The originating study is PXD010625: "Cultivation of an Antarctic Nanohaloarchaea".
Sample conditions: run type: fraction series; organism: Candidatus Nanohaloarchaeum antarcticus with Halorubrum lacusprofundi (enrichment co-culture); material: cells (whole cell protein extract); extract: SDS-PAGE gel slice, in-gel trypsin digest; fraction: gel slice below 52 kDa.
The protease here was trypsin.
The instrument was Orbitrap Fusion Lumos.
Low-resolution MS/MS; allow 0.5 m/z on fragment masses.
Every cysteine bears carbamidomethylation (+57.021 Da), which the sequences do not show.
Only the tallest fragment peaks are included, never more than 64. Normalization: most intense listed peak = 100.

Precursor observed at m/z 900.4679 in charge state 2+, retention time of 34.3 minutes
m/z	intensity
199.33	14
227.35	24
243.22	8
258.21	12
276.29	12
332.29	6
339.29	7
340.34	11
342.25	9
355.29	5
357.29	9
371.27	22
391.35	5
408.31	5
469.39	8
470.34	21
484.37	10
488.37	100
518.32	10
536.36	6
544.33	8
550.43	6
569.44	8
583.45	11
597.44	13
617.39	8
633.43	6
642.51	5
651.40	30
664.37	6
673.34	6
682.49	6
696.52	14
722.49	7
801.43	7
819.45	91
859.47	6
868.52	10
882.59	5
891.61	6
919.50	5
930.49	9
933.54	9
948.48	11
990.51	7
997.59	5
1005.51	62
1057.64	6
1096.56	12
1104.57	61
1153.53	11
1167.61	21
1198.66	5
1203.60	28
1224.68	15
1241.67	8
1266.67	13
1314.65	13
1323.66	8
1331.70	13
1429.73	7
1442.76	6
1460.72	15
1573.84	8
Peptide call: LIIEQVVGEPAYPDEK (very likely)
PTMs: none; Chemical formula: C82H130N18O27; Monoisotopic mass: 1798.9353 Da; Mass error: -7.8 ppm; Observed mass: 1798.921 Da
Identified fragments: 199.33 [a2]; 227.35 [b2]; 258.21 [y2-H2O]; 276.29 [y2]; 340.34 [b3]; 391.35 [y3]; 469.39 [b4]; 470.34 [y4-H2O]; 488.37 [y4]; 569.44 [a5]; 597.44 [b5]; 633.43 [y5-H2O]; 651.40 [y5]; 696.52 [b6]; 722.49 [y6]; 801.43 [y7-H2O]; 819.45 [y7]; 891.61 [precursor-H2O++]; 930.49 [y8-H2O]; 948.48 [y8]; 1005.51 [y9]; 1104.57 [y10]; 1203.60 [y11]; 1314.65 [y12-NH3]; 1331.70 [y12]; 1442.76 [y13-H2O]; 1460.72 [y13]; 1573.84 [y14]